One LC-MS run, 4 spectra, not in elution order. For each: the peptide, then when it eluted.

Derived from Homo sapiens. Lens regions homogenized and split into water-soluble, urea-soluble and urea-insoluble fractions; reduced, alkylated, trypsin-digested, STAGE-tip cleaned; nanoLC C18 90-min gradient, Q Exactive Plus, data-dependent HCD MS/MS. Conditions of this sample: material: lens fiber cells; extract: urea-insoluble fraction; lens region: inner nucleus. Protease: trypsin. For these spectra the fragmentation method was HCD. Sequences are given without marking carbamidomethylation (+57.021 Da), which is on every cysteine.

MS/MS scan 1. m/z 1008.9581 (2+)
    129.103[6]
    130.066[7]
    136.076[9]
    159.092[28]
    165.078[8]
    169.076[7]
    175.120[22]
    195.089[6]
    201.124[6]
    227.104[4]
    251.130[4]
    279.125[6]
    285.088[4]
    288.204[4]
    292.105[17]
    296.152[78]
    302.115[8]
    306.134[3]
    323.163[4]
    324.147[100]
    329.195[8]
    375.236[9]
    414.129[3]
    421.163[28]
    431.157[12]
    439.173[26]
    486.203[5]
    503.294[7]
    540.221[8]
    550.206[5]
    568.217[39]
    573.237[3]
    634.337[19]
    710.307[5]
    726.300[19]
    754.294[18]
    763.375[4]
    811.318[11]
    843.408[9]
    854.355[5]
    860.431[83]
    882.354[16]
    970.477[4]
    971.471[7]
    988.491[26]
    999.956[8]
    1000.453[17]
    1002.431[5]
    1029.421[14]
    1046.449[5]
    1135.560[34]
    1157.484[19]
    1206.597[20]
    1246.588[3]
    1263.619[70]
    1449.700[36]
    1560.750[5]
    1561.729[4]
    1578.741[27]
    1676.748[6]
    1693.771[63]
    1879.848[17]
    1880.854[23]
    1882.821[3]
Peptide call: HWN[+0.9840]EWGAFQPQ[+0.9840]MQSLR, confident, 99%
Assignments:
| m/z | ion |
|---|---|
| 159.09 | immonium W |
| 175.12 | y1+ |
| 201.12 | internal SL |
| 227.10 | internal PQ[+0.9840] |
| 288.20 | y2+ |
| 296.15 | a2+ |
| 302.12 | internal WN[+0.9840] |
| 306.13 | b2-H2O+ |
| 324.15 | b2+ |
| 375.24 | y3+ |
| 421.16 | b3-H2O+ |
| 431.16 | internal WN[+0.9840]E |
| 439.17 | b3+ |
| 486.20 | internal QPQ[+0.9840]M |
| 503.29 | y4+ |
| 540.22 | a4+ |
| 550.21 | b4-H2O+ |
| 568.22 | b4+ |
| 573.24 | internal PQ[+0.9840]MQS |
| 634.34 | y5+ |
| 726.30 | a5+ |
| 754.29 | b5+ |
| 763.38 | y6+ |
| 811.32 | b6+ |
| 843.41 | y7-NH3+ |
| 854.36 | a7+ |
| 860.43 | y7+ |
| 882.35 | b7+ |
| 970.48 | y8-H2O+ |
| 971.47 | y8-NH3+ |
| 988.49 | y8+ |
| 999.96 | p-H2O++ |
| 1000.45 | p-NH3++ |
| 1029.42 | b8+ |
| 1135.56 | y9+ |
| 1157.48 | b9+ |
| 1206.60 | y10+ |
| 1246.59 | y11-NH3+ |
| 1263.62 | y11+ |
| 1449.70 | y12+ |
| 1578.74 | y13+ |
| 1676.75 | y14-NH3+ |
| 1693.77 | y14+ |
| 1879.85 | y15+ |
| 1880.85 | y15+ 13C |
Recorded at 45.5 min

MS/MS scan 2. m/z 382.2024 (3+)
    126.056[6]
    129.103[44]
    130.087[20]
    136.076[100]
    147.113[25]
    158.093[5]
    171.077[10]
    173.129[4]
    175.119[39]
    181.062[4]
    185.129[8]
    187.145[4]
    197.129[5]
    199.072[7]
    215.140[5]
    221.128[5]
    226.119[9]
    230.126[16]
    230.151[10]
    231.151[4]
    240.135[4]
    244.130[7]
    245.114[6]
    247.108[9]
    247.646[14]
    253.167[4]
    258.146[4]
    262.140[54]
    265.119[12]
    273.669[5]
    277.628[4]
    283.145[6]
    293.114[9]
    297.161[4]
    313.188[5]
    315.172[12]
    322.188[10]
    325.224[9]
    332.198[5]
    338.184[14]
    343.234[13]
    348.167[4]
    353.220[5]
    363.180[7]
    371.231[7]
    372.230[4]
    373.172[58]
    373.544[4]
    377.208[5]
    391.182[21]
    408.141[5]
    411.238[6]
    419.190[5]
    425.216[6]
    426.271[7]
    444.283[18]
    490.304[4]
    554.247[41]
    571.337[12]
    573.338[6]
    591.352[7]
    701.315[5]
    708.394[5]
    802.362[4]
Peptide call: TKITFYEDK, confident, 99%
Assignments:
| m/z | ion |
|---|---|
| 129.10 | y1-H2O+ |
| 130.09 | y1-NH3+ |
| 136.08 | immonium Y |
| 147.11 | y1+ |
| 187.15 | internal IT-CO |
| 197.13 | internal IT-H2O |
| 215.14 | internal IT |
| 230.15 | b2+ |
| 244.13 | y2-H2O+ |
| 245.11 | y2-NH3+ |
| 262.14 | y2+ |
| 265.12 | internal YE-CO |
| 277.63 | y4++ |
| 293.11 | internal YE |
| 325.22 | b3-H2O+ |
| 343.23 | b3+ |
| 373.17 | y3-H2O+ |
| 391.18 | y3+ |
| 408.14 | internal YED |
| 426.27 | b4-H2O+ |
| 444.28 | b4+ |
| 490.30 | internal KITF |
| 554.25 | y4+ |
| 573.34 | b5-H2O+ |
| 591.35 | b5+ |
| 701.32 | y5+ |
| 802.36 | y6+ |
Recorded at 29.9 min

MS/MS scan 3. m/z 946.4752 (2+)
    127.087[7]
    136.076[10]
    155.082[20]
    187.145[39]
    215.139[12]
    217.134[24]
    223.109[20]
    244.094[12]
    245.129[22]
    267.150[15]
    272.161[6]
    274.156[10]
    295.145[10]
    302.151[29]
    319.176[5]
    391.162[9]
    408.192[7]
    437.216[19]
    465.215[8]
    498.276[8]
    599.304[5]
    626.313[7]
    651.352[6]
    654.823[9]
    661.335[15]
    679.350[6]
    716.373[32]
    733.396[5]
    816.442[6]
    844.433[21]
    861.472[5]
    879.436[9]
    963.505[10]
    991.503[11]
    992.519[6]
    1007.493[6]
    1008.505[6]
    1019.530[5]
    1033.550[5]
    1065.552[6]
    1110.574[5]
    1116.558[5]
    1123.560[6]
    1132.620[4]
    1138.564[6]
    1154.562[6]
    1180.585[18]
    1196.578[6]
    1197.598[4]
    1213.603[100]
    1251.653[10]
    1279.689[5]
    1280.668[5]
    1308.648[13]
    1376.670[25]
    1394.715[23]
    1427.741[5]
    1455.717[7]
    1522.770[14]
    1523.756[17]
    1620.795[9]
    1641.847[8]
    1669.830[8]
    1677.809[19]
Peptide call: TLGPFYPSRLFDQFFG, confident, 99%
Assignments:
| m/z | ion |
|---|---|
| 127.09 | internal GP-CO |
| 136.08 | immonium Y |
| 155.08 | internal GP |
| 187.15 | a2+ |
| 215.14 | b2+ |
| 217.13 | internal PF-CO |
| 223.11 | y2+ |
| 244.09 | internal DQ |
| 245.13 | internal PF |
| 267.15 | internal FF-CO |
| 272.16 | b3+ |
| 295.15 | internal FF |
| 302.15 | internal GPF |
| 391.16 | internal FDQ |
| 408.19 | internal PFY |
| 465.22 | internal GPFY |
| 498.28 | b5-H2O+ |
| 651.35 | a6+ |
| 661.34 | b6-H2O+ |
| 679.35 | b6+ |
| 716.37 | internal PSRLFD |
| 1019.53 | b9+ |
| 1116.56 | y9+ |
| 1132.62 | b10+ |
| 1196.58 | y10-NH3+ |
| 1213.60 | y10+ |
| 1279.69 | b11+ |
| 1376.67 | y11+ |
| 1394.72 | b12+ |
| 1522.77 | b13+ |
| 1523.76 | y12+ |
| 1620.80 | y13+ |
| 1641.85 | a14+ |
| 1669.83 | b14+ |
| 1677.81 | y14+ |
Recorded at 59.4 min

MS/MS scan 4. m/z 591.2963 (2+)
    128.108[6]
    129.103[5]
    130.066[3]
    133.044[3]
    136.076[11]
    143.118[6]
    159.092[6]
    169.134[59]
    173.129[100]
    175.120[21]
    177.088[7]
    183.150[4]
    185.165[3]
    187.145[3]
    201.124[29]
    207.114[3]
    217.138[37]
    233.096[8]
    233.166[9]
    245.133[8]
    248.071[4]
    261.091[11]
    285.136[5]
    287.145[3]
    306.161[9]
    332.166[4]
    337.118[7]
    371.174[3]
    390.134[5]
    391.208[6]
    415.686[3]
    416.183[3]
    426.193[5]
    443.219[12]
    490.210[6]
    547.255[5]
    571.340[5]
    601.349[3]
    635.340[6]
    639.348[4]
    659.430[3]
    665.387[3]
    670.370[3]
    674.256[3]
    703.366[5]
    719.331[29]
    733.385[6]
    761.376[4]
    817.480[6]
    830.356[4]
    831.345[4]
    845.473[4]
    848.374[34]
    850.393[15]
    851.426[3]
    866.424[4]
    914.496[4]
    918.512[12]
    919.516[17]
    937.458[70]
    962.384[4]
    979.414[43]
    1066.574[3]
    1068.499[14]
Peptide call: LMSFRPICSA, confident, 99%
Assignments:
| m/z | ion |
|---|---|
| 133.04 | immonium C(cam) |
| 177.09 | y2+ |
| 217.14 | a2+ |
| 245.13 | b2+ |
| 332.17 | b3+ |
| 337.12 | y3+ |
| 371.17 | internal PIC |
| 391.21 | internal SFR |
| 547.26 | y5+ |
| 635.34 | b5+ |
| 817.48 | a7+ |
| 845.47 | b7+ |
| 937.46 | y8+ |
| 1068.50 | y9+ |
Recorded at 38.6 min